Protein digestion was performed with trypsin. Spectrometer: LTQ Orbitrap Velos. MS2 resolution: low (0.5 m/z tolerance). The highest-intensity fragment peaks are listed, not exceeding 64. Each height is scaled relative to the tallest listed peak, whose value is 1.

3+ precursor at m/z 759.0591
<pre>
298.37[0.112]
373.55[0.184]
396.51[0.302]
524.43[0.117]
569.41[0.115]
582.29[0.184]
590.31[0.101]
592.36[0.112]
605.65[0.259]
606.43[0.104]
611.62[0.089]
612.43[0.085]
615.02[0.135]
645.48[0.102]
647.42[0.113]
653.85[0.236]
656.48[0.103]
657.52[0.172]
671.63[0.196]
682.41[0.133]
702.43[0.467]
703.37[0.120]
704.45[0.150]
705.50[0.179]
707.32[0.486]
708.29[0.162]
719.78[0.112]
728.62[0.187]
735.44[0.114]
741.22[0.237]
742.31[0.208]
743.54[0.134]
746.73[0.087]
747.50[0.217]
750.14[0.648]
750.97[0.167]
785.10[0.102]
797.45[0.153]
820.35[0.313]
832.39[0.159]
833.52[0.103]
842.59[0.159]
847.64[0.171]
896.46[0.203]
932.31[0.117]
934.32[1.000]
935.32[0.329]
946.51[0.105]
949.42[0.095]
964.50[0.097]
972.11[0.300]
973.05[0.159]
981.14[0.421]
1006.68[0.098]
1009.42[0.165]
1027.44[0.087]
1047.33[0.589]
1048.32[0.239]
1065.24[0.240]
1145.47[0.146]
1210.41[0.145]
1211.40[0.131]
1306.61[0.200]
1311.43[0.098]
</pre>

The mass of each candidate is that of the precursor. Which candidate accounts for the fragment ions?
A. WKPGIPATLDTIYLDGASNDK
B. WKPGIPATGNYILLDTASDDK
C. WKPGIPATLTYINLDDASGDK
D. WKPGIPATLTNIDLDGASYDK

Best fit: C
Matching b and y ions: 13 for A, 8 for B, 22 for C and 13 for D.

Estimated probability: 99%
Matched peaks:
y6 592.36
y7 707.32
y8 820.35
y9 934.32
y10 1047.33
y11 1210.41
y12 1311.43
y12++ 656.48
y16++ 847.64
y18++ 932.31
y19++ 981.14
b5 582.29
b7 750.14
b9 964.50
b11++ 615.02
b12++ 671.63
b13++ 728.62
b14++ 785.10
b15++ 842.59
b20++ 1065.24
y19-H2O++ 972.11
b9-H2O 946.51
y10++ or b10-H2O++ 524.43
y11++ or b11-H2O++ 605.65
y7 isotope 708.29
b7 isotope 750.97
y9 isotope 935.32
y10 isotope 1048.32
y11 isotope 1211.40